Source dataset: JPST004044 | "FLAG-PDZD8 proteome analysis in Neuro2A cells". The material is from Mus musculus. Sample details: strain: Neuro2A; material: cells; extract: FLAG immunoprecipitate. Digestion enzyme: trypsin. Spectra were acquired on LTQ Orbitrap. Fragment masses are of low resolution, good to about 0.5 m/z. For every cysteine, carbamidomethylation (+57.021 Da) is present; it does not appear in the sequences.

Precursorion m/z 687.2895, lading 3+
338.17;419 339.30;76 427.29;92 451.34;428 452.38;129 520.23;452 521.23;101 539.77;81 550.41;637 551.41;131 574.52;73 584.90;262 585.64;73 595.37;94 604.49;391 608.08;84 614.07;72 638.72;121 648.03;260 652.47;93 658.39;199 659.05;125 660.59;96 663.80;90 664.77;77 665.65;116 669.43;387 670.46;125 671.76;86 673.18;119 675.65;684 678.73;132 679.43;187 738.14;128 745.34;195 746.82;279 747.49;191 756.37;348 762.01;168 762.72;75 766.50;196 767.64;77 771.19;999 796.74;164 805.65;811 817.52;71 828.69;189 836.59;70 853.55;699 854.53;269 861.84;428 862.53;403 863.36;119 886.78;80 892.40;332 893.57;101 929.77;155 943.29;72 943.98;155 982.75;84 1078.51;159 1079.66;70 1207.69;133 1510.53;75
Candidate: DSSDDPQM[Oxidation]WESSEVLYR (prob. 99%)
Chemical formula: C86H126N22O35S | Monoisotopic mass: 2058.8477 Da | Error: -0.5 ppm | Intensity explained: 68% | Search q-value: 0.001 | Measured neutral mass: 2058.847 Da
Peak annotations: 338.17 y2, 427.29 y7++, 451.34 y3, 452.38 y3 isotope, 520.23 b5, 521.23 b5 isotope, 539.77 b9++, 550.41 y4, 551.41 y4 isotope, 584.90 y9++, 595.37 b10-H2O++, 604.49 b10++, 638.72 b11-H2O++, 648.03 b11++, 658.39 y10++, 679.43 y5, 745.34 b7, 746.82 b13-H2O++, 762.01 y12-H2O++, 766.50 y6, 767.64 y6 isotope, 771.19 y12++, 805.65 b14++, 828.69 y13++, 836.59 y7-NH3, 853.55 y7, 854.53 y7 isotope, 861.84 b15++, 892.40 b8, 893.57 b8 isotope, 929.77 y15++, 943.29 b16++, 1078.51 b9, 1079.66 b9 isotope, 1510.53 b13